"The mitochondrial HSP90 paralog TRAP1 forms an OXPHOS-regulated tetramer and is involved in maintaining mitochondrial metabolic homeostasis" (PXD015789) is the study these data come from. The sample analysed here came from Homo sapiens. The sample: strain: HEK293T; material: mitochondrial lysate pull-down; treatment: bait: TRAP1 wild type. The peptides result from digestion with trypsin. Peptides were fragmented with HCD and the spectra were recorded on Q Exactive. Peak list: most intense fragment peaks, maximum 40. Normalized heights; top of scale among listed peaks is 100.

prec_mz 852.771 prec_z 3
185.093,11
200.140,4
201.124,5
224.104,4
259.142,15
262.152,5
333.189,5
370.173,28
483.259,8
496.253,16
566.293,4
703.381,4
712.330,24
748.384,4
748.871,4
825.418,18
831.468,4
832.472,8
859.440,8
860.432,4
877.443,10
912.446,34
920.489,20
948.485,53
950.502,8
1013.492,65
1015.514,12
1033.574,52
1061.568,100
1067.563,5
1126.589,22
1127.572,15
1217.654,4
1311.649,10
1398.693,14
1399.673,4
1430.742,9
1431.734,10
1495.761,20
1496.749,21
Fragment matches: y2 +SR = 262.152, y3 +A = 333.189, y4 +Y = 496.253, y6 +SE = 712.330, y7 +L = 825.418, y8 +S = 912.446, y9 +T = 1013.492, y10 +L = 1126.589, y12 +GQ = 1311.649, y13 +S = 1398.693, y14 +P = 1495.761, y14++ = 748.384, b5 = 703.381, b7 +SS = 877.443, b8 +A = 948.485, b9 +L = 1061.568, b13 = 1430.742, b7-H2O = 859.440, a8 = 920.489, a9 = 1033.574, int(PS) = 185.093, int(SL) = 201.124, int(PSGQ) = 370.173, int(PSGQL) = 483.259, b13 M+1 = 1431.734
Match: [+27.9949]-LLRYESSALPSGQLTSLSEYASR
Match probability: 80%
Alternative assignments: something unlisted (20%)
Observed mass: 2555.291 Da